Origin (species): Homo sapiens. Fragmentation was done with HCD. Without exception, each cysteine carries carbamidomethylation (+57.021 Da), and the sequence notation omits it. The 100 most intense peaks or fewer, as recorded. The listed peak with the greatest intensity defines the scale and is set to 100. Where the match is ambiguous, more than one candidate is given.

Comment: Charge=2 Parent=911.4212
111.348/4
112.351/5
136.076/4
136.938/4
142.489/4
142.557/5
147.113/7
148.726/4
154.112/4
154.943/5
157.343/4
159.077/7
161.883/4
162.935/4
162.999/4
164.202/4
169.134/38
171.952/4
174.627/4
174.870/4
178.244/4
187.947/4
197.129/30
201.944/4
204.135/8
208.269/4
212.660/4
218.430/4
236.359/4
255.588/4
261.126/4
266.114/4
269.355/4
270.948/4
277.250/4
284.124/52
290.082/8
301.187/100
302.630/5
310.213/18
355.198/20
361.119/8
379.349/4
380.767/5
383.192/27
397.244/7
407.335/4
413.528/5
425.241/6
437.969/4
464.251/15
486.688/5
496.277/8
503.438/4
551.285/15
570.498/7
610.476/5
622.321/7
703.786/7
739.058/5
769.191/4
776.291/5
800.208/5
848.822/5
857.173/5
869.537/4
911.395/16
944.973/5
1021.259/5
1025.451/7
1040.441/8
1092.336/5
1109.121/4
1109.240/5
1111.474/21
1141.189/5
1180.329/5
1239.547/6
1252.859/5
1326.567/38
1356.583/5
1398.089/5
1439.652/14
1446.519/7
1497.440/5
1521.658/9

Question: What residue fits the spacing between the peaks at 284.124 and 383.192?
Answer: Between the peaks lies a gap of 99.068, matching valine (V), for which the residue mass is 99.068.

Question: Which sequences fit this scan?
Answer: DAPVLSQAECEASYPGK
Est. probability: 0.99

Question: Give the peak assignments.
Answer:
ion	m/z
immonium Y	136.076
y1	147.113
a2	159.077
int PV-CO	169.134
int PV	197.129
y2	204.135
int YP	261.126
b3-H2O	266.114
b3	284.124
int EC	290.082
y3	301.187
int PVL	310.213
a4	355.198
int AEC	361.119
b4	383.192
int PVLS	397.244
y4	464.251
b5	496.277
y5	551.285
y6	622.321
y9	1040.441
y10	1111.474
y12	1326.567
y13	1439.652
b14	1521.658

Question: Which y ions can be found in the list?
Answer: y1, y2, y3, y4, y5, y6, y9, y10, y12 and y13.

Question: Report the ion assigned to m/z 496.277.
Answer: The ion observed at m/z 496.277 is b5. It represents the first 5 residues (DAPVL), charge 1+.